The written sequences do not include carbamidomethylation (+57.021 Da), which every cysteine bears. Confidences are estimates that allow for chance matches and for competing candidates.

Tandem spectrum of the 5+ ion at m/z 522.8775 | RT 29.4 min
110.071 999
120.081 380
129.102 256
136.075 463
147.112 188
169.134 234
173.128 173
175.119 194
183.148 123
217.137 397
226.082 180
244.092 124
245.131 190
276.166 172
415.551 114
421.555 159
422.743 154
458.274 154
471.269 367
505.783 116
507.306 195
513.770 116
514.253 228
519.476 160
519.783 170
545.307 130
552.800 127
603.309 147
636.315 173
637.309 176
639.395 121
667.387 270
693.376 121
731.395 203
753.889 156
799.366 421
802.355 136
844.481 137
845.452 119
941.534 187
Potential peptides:
#1 NRLPSVHPHHSMLYPLSHGFRK, probable
Mods: none; Monoisotopic mass: 2609.3550 Da; Matched intensity: 61%; Cleavages seen: 9 of 21; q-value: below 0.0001
Interpreted peaks: 110.071 -> immonium H | 120.081 -> immonium F | 129.102 -> y1-H2O | 136.075 -> immonium Y | 147.112 -> y1 | 217.137 -> int ML-CO | 245.131 -> int ML | 421.555 -> b11^3 | 422.743 -> y7^2 | 471.269 -> y8^2 | 507.306 -> y4 | 519.476 -> precursor-NH3^5 | 519.783 -> b9^2 | 552.800 -> y9^2 | 639.395 -> a6 | 667.387 -> b6 | 731.395 -> y6 | 753.889 -> b13^2 | 844.481 -> y7 | 941.534 -> y8

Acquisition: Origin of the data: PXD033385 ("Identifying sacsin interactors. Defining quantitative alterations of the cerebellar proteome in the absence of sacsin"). The study's record names Homo sapiens and Mus musculus. Sample conditions: strain: C57BL/6; material: cerebellum; genotype: wild type; extract: whole tissue lysate (8 M urea); method: Orbitrap Exploris 480. Digestion was done with trypsin. Which fragmentation method? HCD.